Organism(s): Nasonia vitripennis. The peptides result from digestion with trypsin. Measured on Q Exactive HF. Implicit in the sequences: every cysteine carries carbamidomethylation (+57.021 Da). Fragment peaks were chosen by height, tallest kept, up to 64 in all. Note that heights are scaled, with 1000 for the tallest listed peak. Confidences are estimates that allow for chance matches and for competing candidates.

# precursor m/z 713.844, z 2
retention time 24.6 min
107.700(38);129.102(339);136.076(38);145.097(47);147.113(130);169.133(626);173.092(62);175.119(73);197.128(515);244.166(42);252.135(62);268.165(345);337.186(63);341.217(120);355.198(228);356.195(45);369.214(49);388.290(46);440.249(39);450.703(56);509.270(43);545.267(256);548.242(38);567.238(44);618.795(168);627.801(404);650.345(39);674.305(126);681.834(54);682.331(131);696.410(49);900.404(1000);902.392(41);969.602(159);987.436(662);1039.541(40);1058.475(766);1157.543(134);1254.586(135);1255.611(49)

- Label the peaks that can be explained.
  145.097 a2; 169.133 int PV-CO; 173.092 b2; 175.119 y1; 197.128 int PV; 252.135 b3-H2O; 268.165 int PVA; 341.217 a4; 355.198 int PVAS; 369.214 b4; 440.249 b5; 450.703 y8^2+; 509.270 b6-H2O; 545.267 y5; 618.795 y12-H2O^2+; 627.801 y12^2+; 674.305 y6; 900.404 y8; 987.436 y9; 1058.475 y10; 1157.543 y11; 1254.586 y12

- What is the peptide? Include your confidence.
  1) ATPVASPEEPSGER (firm, 99%)

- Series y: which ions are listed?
  y1, y5, y6, y8, y9, y10, y11 and y12.

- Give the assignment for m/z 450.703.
  The ion y8^2+ gives the peak at m/z 450.703; it corresponds to the last 8 residues (PEEPSGER), charge 2+.

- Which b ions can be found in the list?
  b2, b4 and b5.

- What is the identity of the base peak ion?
  The ion at m/z 900.404 is y8, corresponding to the last 8 residues (PEEPSGER), charge 1+.